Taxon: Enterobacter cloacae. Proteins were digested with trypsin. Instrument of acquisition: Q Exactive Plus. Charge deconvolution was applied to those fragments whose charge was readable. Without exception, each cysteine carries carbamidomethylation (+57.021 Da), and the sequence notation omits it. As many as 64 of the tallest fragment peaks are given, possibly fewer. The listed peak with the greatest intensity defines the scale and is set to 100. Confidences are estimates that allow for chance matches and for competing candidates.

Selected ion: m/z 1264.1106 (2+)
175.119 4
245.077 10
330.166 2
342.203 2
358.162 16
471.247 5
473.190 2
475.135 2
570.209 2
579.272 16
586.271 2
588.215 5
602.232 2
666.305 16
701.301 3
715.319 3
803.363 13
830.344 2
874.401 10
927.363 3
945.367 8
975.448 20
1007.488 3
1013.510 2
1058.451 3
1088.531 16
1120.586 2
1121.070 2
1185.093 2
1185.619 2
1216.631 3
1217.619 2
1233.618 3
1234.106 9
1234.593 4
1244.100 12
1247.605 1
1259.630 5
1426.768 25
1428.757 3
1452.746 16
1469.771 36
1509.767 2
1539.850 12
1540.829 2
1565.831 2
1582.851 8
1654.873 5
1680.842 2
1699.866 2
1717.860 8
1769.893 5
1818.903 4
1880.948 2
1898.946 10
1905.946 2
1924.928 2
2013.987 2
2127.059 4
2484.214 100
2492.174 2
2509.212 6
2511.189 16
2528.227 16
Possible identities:
* DEIIDEDDLPIK[Carbamyl]LTAHSPCFR [90%]
PTMs: carbamylation on K12
Theoretical neutral mass: 2526.2061 Da
Precursor error: +0.2 ppm
Explained intensity: 44%
Bond coverage: 16 of 20
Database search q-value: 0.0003
Protein match: Serine--tRNA ligase (serS, A0A7H8UIK7)
Position in protein: 248-268
Residues the ladder does not order: D1-E2, P10-I11, P18-F20
Ions assigned:
y1	175.119
b2	245.077
a3	330.166
internal-IID	342.203
b3	358.162
b4	471.247
internal-IDED	473.190
internal-DEDD	475.135
y4	579.272
b5	586.271
y5	666.305
b6	715.319
y6	803.363
b7	830.344
y7	874.401
b8-18	927.363
b8	945.367
y8	975.448
b9	1058.451
y9	1088.531
y10	1259.630
y12-17	1452.746
y12	1469.771
y13-17	1565.831
y13	1582.851
y14-17	1680.842
y16-17	1924.928